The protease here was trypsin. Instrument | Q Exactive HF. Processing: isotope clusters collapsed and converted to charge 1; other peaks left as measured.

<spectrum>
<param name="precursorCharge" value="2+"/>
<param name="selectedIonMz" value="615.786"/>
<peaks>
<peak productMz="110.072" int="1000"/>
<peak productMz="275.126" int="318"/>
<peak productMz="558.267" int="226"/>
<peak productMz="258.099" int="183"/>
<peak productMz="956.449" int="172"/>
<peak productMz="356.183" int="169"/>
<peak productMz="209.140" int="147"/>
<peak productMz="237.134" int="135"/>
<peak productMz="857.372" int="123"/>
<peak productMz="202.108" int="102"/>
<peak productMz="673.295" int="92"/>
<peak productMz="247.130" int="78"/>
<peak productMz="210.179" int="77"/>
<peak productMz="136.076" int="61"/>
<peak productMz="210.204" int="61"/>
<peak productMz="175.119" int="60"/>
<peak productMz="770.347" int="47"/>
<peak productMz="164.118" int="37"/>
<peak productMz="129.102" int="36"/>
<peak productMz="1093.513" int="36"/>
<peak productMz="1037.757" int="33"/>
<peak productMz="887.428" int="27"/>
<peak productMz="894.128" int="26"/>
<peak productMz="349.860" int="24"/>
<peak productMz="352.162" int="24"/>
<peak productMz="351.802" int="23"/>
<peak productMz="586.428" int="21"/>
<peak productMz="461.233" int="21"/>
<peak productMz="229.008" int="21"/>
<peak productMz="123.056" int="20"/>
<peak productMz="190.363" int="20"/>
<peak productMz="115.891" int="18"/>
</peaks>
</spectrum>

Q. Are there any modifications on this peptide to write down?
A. Yes, this peptide has deamidation on N6.

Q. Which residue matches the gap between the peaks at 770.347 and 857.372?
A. The difference is 87.025, which corresponds to serine (S), residue mass 87.032.

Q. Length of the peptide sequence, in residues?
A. Peptide length = 10 residues.

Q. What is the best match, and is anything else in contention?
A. HHVSPN[Deamidated]GYYR (prob. 0.99)

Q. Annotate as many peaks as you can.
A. Imm-H = 110.072; Imm-Y = 136.076; y1 = 175.119; internal HV-CO = 209.140; internal HV = 237.134; a2 = 247.130; b2 = 275.126; b3-H2O = 356.183; y4 = 558.267; y6 = 770.347; y7 = 857.372; y8 = 956.449; y9 = 1093.513

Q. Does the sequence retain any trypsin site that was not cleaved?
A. No missed cleavages.

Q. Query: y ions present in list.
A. y1, y4, y6, y7, y8 and y9.